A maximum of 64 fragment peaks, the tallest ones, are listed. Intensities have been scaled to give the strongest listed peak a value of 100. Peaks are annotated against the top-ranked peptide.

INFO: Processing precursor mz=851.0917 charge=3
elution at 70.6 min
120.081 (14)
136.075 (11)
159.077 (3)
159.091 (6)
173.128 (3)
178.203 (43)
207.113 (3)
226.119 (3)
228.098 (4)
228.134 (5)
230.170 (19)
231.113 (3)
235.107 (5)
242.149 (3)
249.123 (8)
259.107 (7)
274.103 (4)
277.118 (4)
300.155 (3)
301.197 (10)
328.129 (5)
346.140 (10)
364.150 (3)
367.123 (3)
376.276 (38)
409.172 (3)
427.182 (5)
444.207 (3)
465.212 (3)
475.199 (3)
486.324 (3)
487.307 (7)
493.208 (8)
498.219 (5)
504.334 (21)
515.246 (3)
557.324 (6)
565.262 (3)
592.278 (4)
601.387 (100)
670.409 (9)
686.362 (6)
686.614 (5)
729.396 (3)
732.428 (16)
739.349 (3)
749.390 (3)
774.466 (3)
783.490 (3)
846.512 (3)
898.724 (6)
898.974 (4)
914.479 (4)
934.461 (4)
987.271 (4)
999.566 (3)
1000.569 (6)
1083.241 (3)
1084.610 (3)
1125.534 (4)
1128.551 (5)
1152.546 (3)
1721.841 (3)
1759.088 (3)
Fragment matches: 376.276 (y1), 504.334 (y2), 601.387 (y3), 301.197 (y3++), 732.428 (y4), 277.118 (b2), 364.150 (b3), 486.324 (y2-H2O), 487.307 (y2-NH3), 259.107 (b2-H2O), 346.140 (b3-H2O), 493.208 (b4-H2O), 592.278 (b5-H2O), 249.123 (a2), 159.077 (internal-TG), 207.113 (internal-FS-CO), 226.119 (internal-PQ), 228.134 (internal-VQ), 235.107 (internal-FS), 242.149 (internal-QL), 274.103 (internal-SDA), 409.172 (internal-YSTG), 444.207 (internal-QLSD), 120.081 (F immonium), 136.075 (Y immonium), 230.170 (tag ion)
Best hit: EFSFVQLSDAYSTGSSLMPQK[TMT6plex]
ID confidence: fairly confident, 90%
Next best: n/a
PTMs: a TMT 6/10/11-plex tag on K21
Formula: C111[13C]4H176N25[15N]O37S
Theoretical neutral mass: 2550.2515 Da
Precursor mass error: +0.7 ppm
Matched intensity: 62%
Bonds covered: 6 of 20
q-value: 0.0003
Organism: Mus musculus
Observed mass: 2550.253 Da
Residues the ladder does not order: E1-F2, F4-L17

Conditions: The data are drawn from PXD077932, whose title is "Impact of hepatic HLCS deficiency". The sample analysed here came from Mus musculus. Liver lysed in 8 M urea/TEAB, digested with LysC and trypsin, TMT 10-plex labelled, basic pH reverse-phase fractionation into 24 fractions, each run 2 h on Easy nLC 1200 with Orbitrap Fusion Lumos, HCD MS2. Recorded for this sample: run type: fraction series; material: liver; genotype: Hlcs floxed; time: 24 h fasted; tmt mix: eGFP-injected control and iCre-injected Hlcs liver knockout; fraction: 4. The proteins had been digested by trypsin. MS/MS on Orbitrap Fusion Lumos, fragmentation by HCD.